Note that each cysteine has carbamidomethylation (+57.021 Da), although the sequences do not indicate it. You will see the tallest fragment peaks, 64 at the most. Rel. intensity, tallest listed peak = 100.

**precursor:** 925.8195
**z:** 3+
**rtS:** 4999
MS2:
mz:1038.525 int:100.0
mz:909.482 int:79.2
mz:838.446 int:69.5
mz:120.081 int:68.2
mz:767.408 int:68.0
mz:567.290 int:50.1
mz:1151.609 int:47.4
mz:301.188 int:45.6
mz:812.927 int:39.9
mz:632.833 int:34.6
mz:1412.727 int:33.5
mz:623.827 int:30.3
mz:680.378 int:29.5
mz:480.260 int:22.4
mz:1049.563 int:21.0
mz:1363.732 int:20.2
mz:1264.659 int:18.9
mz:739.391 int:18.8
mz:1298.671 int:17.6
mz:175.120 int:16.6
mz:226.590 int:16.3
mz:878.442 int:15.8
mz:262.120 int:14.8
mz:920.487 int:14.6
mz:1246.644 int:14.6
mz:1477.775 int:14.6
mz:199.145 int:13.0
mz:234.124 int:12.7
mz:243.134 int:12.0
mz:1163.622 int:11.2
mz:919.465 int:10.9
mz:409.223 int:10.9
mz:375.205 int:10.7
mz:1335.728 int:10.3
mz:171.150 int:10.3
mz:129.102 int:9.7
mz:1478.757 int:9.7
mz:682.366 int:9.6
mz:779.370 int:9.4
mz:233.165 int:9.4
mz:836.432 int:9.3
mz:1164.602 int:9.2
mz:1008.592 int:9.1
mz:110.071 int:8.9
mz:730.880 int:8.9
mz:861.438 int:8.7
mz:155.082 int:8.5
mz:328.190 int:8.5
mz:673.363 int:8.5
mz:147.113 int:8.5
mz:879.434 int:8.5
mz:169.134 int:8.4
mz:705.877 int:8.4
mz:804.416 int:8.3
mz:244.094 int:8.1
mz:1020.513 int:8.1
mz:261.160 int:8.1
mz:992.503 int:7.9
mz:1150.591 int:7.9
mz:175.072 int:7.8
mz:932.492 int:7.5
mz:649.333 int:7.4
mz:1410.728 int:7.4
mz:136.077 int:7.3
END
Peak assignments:
175.120,y1 +R
409.223,y3 +SF
480.260,y4 +A
567.290,y5 +S
680.378,y6 +L
767.408,y7 +S
838.446,y8 +A
909.482,y9 +A
1038.525,y10 +E
1151.609,y11 +L
1298.671,y12 +F
1412.727,y13 +N
328.190,b3 +VDI
1049.563,b9
1163.622,b10 +N
1264.659,b11 +T
632.833,b11(2+)
1363.732,b12 +V
682.366,b12(2+)
1477.775,b13 +N
739.391,b13(2+)
812.927,b14(2+) +F
375.205,y7-H2O(2+)
1020.513,y10-H2O
919.465,y17-H2O(2+)
1246.644,b11-H2O
623.827,b11-H2O(2+)
673.363,b12-H2O(2+)
730.880,b13-NH3(2+)
804.416,b14-NH3(2+)
1335.728,a12
233.165,FL-CO internal
234.124,NF-CO internal
243.134,EL internal
244.094,EN internal
261.160,FL internal
262.120,NF internal
120.081,Imm-F
Assignment: VDIPRPELENTVNFLEAASLSASFR (high, 99%)
Formula: C123H195N33O40; Precursor error: +4.6 ppm; Cleavage: one end was not made by the enzyme

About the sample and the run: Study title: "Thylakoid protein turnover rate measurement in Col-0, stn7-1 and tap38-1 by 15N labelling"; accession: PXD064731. Sample origin: Arabidopsis thaliana. Experimental condition: strain: Col-0; genotype: wild type; treatment: 15N metabolic labelling. Proteins were cut into peptides with trypsin. Fragmentation was carried out by HCD, with Orbitrap Exploris 240 as the instrument.